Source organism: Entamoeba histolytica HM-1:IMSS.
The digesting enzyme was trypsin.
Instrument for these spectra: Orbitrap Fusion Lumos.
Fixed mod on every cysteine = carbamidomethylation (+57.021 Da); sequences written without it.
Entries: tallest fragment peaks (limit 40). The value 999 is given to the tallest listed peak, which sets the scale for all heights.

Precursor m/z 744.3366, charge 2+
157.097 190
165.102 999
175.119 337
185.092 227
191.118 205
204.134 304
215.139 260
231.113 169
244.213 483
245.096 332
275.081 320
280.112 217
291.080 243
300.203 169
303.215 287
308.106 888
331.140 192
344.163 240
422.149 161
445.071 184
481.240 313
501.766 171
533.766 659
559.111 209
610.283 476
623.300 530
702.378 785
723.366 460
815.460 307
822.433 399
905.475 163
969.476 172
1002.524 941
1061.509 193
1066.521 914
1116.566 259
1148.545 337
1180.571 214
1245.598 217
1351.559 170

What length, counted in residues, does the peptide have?
The peptide has 12 residues.

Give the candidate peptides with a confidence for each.
FCNPM(+15.99)VIENYGK
Chance of being right: 99%
Competing matches: none

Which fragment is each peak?
204.134 y_2, 280.112 a_2, 308.106 b_2, 344.163 int PM(+15.99)V, 422.149 b_3, 481.240 y_4, 501.766 y_9-CH4SO^2, 533.766 y_9^2, 610.283 y_5, 723.366 y_6, 822.433 y_7, 905.475 y_8-CH4SO, 969.476 y_8, 1002.524 y_9-CH4SO, 1066.521 y_9, 1116.566 y_10-CH4SO, 1180.571 y_10